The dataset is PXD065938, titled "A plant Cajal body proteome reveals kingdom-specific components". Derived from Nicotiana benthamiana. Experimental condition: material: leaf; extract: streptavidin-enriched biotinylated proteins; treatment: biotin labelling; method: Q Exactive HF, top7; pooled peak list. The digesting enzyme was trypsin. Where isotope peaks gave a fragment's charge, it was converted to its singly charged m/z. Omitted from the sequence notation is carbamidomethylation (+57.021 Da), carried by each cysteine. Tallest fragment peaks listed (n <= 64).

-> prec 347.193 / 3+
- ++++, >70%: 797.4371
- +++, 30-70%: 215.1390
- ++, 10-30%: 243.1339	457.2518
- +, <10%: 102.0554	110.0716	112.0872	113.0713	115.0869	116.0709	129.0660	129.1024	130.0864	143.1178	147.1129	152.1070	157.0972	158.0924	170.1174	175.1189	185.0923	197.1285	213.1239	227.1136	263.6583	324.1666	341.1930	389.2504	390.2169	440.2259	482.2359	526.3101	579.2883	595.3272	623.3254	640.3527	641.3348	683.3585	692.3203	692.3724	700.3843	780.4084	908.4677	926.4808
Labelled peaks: 175.1189 [y1 +R]; 457.2518 [y5]; 700.3843 [y7 +SR]; 797.4371 [y8 +P]; 926.4808 [y9 +E]; 243.1339 [b2 +LE]; 158.0924 [y1-NH3]; 440.2259 [y5-NH3]; 683.3585 [y7-NH3]; 780.4084 [y8-NH3]; 390.2169 [y8-H2O++]; 908.4677 [y9-H2O]; 215.1390 [a2]; 341.1930 [precursor-H2O+++]; 129.0660 [GA internal]; 157.0972 [PS-CO internal]; 185.0923 [PS internal]; 102.0554 [imm E]; 112.0872 [imm R-NH3]
Top candidate: LEPSRPGGAR
Confidence: 99%
Other contenders: -
Formula: C43H74N16O14; Explained intensity: 77%; Backbone bonds with an ion: 5 of 9; Neutral mass: 1038.557 Da